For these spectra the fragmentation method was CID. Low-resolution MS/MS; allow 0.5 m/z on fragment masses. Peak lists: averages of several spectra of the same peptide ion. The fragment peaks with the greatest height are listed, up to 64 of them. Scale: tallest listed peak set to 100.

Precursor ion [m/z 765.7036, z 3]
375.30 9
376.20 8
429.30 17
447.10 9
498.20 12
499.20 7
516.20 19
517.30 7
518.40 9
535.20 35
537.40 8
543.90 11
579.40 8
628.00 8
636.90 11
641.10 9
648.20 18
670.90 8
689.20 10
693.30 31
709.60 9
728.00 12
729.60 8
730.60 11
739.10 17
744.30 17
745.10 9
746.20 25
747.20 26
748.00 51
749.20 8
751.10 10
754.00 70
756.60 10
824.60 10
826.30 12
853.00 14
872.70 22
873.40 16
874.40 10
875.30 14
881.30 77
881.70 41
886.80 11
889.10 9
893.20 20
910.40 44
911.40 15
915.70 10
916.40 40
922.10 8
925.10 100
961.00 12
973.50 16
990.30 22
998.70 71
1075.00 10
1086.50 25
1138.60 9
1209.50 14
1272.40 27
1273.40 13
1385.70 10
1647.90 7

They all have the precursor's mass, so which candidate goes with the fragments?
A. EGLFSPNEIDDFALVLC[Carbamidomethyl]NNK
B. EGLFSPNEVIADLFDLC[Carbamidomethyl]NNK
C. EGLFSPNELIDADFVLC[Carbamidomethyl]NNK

B, that is, EGLFSPNEVIADLFDLC[Carbamidomethyl]NNK. b and y ions with a match: 11 for A, 17 for B and 11 for C.

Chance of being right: 0.99
Peak assignments: y3 = 375.30, b4 = 447.10, b5-18 = 516.20, b5-18 13C = 517.30, y4 = 535.20, b10^2 = 543.90, b11^2 = 579.40, b12-18^2 = 628.00, b12^2 = 636.90, y5 = 648.20, b13^2 = 693.30, b15^2 = 824.60, y15^2 = 881.70, y7 = 910.40, y7 13C = 911.40, y16-18^2 or y16-17^2 = 916.40, y16^2 = 925.10, b17^2 = 961.00, b9 = 973.50, y17^2 = 998.70, b10 = 1086.50, y9 = 1138.60, y10 = 1209.50, b13 = 1385.70, b15 = 1647.90